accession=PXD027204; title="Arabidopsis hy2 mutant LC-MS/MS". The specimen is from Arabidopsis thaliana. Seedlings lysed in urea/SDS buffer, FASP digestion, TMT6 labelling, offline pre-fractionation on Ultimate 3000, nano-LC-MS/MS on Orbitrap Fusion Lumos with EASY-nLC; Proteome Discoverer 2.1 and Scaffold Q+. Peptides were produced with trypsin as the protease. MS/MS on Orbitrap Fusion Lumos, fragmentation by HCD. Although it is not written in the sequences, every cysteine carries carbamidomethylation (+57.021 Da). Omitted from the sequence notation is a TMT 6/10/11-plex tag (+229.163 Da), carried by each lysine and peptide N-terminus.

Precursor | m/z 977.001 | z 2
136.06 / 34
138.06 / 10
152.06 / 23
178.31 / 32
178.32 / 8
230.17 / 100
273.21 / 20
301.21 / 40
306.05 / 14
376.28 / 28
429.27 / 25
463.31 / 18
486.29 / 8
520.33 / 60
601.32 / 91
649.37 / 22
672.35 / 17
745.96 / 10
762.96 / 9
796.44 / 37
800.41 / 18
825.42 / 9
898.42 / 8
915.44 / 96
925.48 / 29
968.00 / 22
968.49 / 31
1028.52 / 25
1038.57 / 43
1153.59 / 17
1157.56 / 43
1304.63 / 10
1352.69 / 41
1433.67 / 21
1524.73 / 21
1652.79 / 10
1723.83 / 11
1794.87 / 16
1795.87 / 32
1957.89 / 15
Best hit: AQGDAQDIEFEGSK, probability 99%
Modifications: only the fixed ones; Chemical formula: C78[13C]8H135N19[15N]2O30; Share of listed intensity explained: 80%; Backbone bonds with an ion: 13 of 13; Observed mass: 1951.987 Da
Fragment matches:
m/z 230.17: whole tag
m/z 273.21: a1
m/z 301.21: b1
m/z 376.28: y1
m/z 429.27: b2
m/z 463.31: y2
m/z 486.29: b3
m/z 520.33: y3
m/z 601.32: b4
m/z 649.37: y4
m/z 672.35: b5
m/z 796.44: y5
m/z 800.41: b6
m/z 898.42: b7-NH3
m/z 915.44: b7
m/z 925.48: y6
m/z 968.00: precursor-H2O²⁺
m/z 968.49: precursor-NH3²⁺
m/z 1028.52: b8
m/z 1038.57: y7
m/z 1153.59: y8
m/z 1157.56: b9
m/z 1304.63: b10
m/z 1352.69: y10
m/z 1433.67: b11
m/z 1524.73: y12
m/z 1652.79: y13